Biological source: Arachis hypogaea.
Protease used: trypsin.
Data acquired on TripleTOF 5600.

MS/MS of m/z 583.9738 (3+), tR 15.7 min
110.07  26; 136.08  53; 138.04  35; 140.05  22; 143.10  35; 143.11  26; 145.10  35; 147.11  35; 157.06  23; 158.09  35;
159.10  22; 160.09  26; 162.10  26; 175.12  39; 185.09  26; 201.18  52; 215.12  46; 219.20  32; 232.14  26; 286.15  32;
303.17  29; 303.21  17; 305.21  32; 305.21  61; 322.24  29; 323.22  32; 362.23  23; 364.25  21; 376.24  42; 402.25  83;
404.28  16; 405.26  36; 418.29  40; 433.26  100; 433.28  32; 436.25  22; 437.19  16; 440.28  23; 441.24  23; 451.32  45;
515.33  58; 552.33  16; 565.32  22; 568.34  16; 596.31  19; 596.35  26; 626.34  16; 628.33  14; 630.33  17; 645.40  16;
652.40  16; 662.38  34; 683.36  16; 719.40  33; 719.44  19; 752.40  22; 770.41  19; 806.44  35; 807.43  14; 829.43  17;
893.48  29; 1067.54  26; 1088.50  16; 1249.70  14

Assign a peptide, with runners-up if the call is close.
1) [iTRAQ8plex]-QYSSSSSGFIVAGR (90%)

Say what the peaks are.
Y immonium at 136.08; y1-17 at 158.09; y1 at 175.12; y2-17 at 215.12; y2 at 232.14; y3-17 at 286.15; y3 at 303.17; cleaved tag at 305.21; y4 at 402.25; y5 at 515.33; a2 at 568.34; b3 at 683.36; b4-18 at 752.40; b4 at 770.41; y8 at 806.44; y9 at 893.48; y11 at 1067.54; b8 at 1088.50

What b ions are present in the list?
b3, b4 and b8.

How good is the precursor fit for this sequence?
m/z calculated: 583.9739. Resulting error: -0.3 ppm.

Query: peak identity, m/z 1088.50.
m/z 1088.50: b8, the first 8 residues (QYSSSSSG), charge 1+.

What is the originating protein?
Protease Do-like PDZ domain-containing protein (Ahy_A06g030005, A0A445CUW9), residues 146 to 159 (not unique: other genes encoding it, 1).